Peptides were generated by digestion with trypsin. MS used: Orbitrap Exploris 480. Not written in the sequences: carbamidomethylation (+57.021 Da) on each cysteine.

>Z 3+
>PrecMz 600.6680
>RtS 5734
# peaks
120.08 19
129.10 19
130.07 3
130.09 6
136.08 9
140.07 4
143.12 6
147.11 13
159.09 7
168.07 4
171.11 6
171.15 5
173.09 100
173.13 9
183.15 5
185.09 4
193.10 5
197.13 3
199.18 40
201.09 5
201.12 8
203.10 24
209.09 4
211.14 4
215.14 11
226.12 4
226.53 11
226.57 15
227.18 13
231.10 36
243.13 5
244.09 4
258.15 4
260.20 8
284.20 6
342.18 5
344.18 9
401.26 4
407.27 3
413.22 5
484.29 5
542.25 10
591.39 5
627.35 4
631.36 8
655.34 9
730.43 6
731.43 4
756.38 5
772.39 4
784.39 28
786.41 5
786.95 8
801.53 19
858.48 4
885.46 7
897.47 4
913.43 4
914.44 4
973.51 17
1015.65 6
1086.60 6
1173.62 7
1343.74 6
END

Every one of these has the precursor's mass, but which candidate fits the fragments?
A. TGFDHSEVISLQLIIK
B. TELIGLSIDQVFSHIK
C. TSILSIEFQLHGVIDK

Pick B, TELIGLSIDQVFSHIK. Number of matched b and y ions: 2 for A, 12 for B and 1 for C.

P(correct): 0.99
Annotation:
b2 231.10
a2 203.10
y1-H2O 129.10
immonium F 120.08
y8 973.51
y1 147.11
b3 344.18
y5 631.36
y2 260.20
y10 1173.62
y9 1086.60
y6 730.43
y1-NH3 130.09
y12 1343.74
internal-LIG 284.20
y4 484.29
y7 858.48
internal-GLS 258.15
Likely interfering peptide: LIAENDKTIPLLAFLK (3+, m/z 600.36): b2 227.18, y3 407.27, y5 591.39, y7 801.53, y9 1015.65